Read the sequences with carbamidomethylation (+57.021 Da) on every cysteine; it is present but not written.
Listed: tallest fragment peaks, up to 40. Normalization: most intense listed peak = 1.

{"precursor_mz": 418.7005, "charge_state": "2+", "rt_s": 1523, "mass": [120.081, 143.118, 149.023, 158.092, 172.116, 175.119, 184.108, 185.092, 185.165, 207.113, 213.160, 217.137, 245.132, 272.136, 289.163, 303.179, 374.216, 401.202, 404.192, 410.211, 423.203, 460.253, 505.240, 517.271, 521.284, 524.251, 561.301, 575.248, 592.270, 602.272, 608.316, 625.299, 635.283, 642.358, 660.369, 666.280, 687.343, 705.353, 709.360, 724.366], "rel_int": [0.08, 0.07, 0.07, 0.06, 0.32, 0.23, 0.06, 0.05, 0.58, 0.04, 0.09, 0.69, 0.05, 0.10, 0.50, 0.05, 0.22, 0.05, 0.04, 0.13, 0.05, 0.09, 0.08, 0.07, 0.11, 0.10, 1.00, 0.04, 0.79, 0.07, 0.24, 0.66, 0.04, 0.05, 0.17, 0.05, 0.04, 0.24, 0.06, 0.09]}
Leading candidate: MLSTDNR (99%)
Elemental formula: C32H57N11O13S; Error: +0.8 ppm; Share of listed intensity explained: 38%; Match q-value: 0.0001; From protein: Possible dioxygenase (Rv3161c, O53311); Location: 1-7; Protein's organism: Mycobacterium tuberculosis; Order not fixed by the main ion series: none
Peaks accounted for:
158.092 y1-NH3
175.119 y1
217.137 a2
245.132 b2
272.136 y2-NH3
289.163 y2
404.192 y3
505.240 y4
575.248 y5-NH3
592.270 y5
687.343 y6-H2O
705.353 y6
Likely interfering peptide: LVTTM[+15.9949]TR (2+, m/z 419.23): b2 213.160, y3 423.203, y4 524.251, y5 625.299, y6 724.366

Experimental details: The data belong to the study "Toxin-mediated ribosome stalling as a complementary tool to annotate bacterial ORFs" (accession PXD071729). The sample was obtained from Mycobacterium tuberculosis H37Rv. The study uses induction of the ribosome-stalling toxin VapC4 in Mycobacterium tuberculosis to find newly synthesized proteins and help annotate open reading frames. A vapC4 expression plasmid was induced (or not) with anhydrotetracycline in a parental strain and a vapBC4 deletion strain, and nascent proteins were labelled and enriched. The peptides result from digestion with trypsin. Source instrument: Orbitrap Eclipse.